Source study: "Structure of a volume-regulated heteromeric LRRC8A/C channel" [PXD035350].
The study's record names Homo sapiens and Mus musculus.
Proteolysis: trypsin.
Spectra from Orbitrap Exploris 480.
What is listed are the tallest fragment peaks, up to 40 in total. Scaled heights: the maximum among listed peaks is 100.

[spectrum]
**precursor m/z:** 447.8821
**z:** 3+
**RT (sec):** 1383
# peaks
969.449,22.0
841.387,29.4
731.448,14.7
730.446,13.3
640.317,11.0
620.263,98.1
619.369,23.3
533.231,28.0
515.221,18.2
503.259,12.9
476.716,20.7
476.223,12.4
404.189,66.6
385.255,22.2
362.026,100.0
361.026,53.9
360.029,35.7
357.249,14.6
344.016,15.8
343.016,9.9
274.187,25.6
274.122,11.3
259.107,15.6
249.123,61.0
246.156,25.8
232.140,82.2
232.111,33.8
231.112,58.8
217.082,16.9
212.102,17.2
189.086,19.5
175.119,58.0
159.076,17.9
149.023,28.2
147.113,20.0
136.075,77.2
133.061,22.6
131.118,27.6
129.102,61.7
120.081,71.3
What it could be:
1. LC(cam)VQNSHQEAR, probability 0.90
Mods: carbamidomethylation on C2
Molecular formula: C53H88N20O19S
Monoisotopic mass: 1340.6255 Da
Error: -0.8 ppm
Matched intensity: 15%
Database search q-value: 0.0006
Precursor neutral mass: 1340.624 Da
Order taken from the database: L1-C2, N5-S6, Q8-E9
What each peak is: 175.119 (y1) | 246.156 (y2) | 274.122 (b2) | 476.223 (y8-H2O++) | 476.716 (y8-NH3++) | 503.259 (y4) | 640.317 (y5) | 841.387 (y7) | 969.449 (y8)